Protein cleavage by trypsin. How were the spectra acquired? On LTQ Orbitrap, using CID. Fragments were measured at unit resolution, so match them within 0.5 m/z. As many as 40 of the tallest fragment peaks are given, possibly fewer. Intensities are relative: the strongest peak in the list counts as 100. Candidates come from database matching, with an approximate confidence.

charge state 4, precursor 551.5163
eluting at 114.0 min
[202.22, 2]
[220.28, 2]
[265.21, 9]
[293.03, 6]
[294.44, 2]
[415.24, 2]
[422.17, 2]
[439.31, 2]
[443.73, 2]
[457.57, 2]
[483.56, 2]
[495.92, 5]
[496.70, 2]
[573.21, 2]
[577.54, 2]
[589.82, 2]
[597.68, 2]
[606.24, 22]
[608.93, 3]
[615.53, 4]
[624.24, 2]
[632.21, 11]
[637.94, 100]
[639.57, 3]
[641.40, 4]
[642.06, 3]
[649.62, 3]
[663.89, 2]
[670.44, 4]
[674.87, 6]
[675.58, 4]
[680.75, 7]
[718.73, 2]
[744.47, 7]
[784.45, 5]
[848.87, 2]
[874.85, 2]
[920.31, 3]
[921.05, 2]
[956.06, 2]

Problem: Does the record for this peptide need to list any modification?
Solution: None.

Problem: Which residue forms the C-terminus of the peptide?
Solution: The residue is lysine (K).

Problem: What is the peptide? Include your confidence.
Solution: YESEKNNGAGYFVEHLAFK
Confidence in the match: high, 99%

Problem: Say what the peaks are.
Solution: a2+ 265.21, b2+ 293.03, y2+ 294.44, y8++ 495.92, y10++ 606.24, y16+++ 608.93, y5+ 615.53, y17+++ 637.94, y11++ 641.40, y6+ 744.47, b16++ 920.31

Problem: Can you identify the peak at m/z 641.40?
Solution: m/z 641.40 corresponds to y11++, i.e. the last 11 residues (AGYFVEHLAFK), charge 2+.

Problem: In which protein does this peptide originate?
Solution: Cytochrome b-c1 complex subunit 1, mitochondrial (UQCRC1, P31800), residues 81 to 99.

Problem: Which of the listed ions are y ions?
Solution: y2, y5, y6, y8, y10, y11, y16 and y17.